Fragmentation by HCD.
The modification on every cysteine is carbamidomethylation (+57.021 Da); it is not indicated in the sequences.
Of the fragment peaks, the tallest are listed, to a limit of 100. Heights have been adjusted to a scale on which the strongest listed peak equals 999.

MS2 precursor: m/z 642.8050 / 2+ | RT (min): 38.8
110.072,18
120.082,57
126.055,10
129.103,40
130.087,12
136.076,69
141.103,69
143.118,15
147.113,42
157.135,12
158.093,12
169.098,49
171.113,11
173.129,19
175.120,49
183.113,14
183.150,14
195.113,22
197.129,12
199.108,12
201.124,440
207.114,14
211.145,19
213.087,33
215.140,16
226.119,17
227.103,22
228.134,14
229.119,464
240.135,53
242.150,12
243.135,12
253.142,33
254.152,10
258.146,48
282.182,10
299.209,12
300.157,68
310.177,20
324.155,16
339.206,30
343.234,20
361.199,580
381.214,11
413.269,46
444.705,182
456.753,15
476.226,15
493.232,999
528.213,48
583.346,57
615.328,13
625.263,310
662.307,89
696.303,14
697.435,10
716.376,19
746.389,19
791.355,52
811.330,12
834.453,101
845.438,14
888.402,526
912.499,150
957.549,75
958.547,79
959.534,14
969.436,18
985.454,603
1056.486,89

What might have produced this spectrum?
1) DLAPPEWDWR, very strong, 99%

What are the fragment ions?
* 141.103 = internal AP-CO
* 158.093 = y1-NH3
* 169.098 = internal AP
* 175.120 = y1
* 195.113 = internal PP
* 199.108 = internal PE-CO
* 201.124 = a2
* 227.103 = internal PE
* 229.119 = b2
* 282.182 = internal LAP
* 300.157 = b3
* 324.155 = internal PPE
* 361.199 = y2
* 444.705 = y6^2+
* 476.226 = y3
* 493.232 = y7^2+
* 528.213 = internal PEWD
* 625.263 = internal PPEWD
* 662.307 = y4
* 791.355 = y5
* 888.402 = y6
* 985.454 = y7
* 1056.486 = y8

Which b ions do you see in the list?
b2 and b3.

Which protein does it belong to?
Cathepsin F (CTSF, Q9UBX1), residues 269 to 278.